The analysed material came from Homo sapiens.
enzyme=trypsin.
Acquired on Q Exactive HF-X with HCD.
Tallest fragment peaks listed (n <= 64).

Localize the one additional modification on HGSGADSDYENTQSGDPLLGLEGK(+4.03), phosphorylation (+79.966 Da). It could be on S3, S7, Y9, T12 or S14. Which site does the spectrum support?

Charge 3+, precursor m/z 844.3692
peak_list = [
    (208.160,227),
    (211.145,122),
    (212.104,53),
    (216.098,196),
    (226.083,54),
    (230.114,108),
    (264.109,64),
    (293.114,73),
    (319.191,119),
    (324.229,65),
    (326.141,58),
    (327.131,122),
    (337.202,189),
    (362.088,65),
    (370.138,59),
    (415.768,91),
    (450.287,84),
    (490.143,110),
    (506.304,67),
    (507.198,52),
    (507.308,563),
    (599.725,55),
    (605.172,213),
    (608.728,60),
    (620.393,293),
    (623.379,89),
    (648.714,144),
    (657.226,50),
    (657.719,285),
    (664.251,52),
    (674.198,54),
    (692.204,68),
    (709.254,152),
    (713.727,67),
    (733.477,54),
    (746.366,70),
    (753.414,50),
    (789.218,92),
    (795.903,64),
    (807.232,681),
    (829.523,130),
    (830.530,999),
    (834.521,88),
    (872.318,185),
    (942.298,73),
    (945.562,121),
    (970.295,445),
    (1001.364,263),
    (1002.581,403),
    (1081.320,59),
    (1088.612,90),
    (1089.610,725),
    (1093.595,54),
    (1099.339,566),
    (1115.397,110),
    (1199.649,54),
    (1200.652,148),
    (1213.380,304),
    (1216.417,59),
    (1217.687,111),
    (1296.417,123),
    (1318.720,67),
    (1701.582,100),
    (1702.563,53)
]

It sits on S3: HGS(+79.97)GADSDYENTQSGDPLLGLEGK(+4.03). S3 accounts for b3 at 362.088, b5 at 490.143 and b6 at 605.172, which S7 cannot do. With the modification on S3 there is a fit to b5 at 490.143, b6 at 605.172 and b8 at 807.232; with it on Y9 there is not. A fit to b8 at 807.232, b9 at 970.295 and b10 at 1099.339 is obtained with S3 and not with T12.

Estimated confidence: confident, 99%
Marked peaks: 208.160 [y2] | 337.202 [y3] | 450.287 [y4] | 507.308 [y5] | 620.393 [y6] | 733.477 [y7] | 830.530 [y8] | 415.768 [y8 2+] | 945.562 [y9] | 1002.581 [y10] | 1089.610 [y11] | 1318.720 [y13] | 362.088 [b3] | 490.143 [b5] | 605.172 [b6] | 692.204 [b7] | 807.232 [b8] | 970.295 [b9] | 1099.339 [b10] | 1213.380 [b11] | 657.719 [b12 2+] | 1701.582 [b16] | 319.191 [y3-H2O] | 1199.649 [y12-H2O] | 1200.652 [y12-NH3] | 264.109 [b3-H3PO4] | 507.198 [b6-H3PO4] | 674.198 [b7-H2O] | 709.254 [b8-H3PO4] | 789.218 [b8-H2O] | 872.318 [b9-H3PO4] | 1001.364 [b10-H3PO4] | 1081.320 [b10-H2O] | 1115.397 [b11-H3PO4] | 1296.417 [b12-H2O] | 608.728 [b12-H3PO4 2+] | 648.714 [b12-H2O 2+] | 942.298 [a9] | 211.145 [internal-PL] | 212.104 [internal-TQ-H2O] | 216.098 [internal-NT] | 230.114 [internal-TQ] | 293.114 [internal-YE] | 324.229 [internal-PLL] | 623.379 [internal-PLLGLE]